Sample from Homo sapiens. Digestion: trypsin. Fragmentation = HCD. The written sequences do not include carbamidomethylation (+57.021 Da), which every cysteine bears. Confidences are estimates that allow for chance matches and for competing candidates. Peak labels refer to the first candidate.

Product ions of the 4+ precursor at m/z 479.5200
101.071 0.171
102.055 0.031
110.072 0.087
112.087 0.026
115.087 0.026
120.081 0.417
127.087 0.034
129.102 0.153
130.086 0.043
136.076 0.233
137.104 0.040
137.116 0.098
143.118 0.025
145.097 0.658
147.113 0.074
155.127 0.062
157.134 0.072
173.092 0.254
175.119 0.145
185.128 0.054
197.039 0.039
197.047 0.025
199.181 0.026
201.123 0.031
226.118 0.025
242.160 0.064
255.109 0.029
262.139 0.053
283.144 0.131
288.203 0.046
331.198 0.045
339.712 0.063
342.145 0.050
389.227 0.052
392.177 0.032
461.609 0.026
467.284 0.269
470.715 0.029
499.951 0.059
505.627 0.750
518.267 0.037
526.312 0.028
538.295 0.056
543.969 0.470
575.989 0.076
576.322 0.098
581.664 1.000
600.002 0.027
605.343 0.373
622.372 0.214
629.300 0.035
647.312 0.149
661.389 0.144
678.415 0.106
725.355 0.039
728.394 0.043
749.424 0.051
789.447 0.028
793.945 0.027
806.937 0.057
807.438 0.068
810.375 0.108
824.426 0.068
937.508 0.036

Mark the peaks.
immonium Q at 101.071, immonium H at 110.072, immonium R-NH3 at 112.087, a2 at 145.097, internal AL-CO at 157.134, b2 at 173.092, y1 at 175.119, internal AL at 185.128, internal PQ at 226.118, y2 at 288.203, y5-NH3²⁺ at 331.198, y5²⁺ at 339.712, y11³⁺ at 467.284, y12³⁺ at 505.627, y13³⁺ at 543.969, y14³⁺ at 581.664, y15³⁺ at 605.343, y10²⁺ at 622.372, y5-NH3 at 661.389, y5 at 678.415, y12-NH3²⁺ at 749.424, y6-NH3 at 789.447, y13-NH3²⁺ at 806.937, y13-NH3²⁺ 13C at 807.438

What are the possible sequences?
TALDDRPQVLQPHRLR, firm

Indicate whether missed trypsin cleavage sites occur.
The chain stayed uncut after R14, which makes 1.

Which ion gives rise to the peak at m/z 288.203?
The ion at m/z 288.203 is y2, corresponding to the last 2 residues (LR), charge 1+.

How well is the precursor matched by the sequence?
The mass error is -2.0 ppm, as the calculated m/z is 479.5210.

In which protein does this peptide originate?
Zinc finger and BTB domain-containing protein 21 (ZBTB21, Q9ULJ3), residues 393 to 408.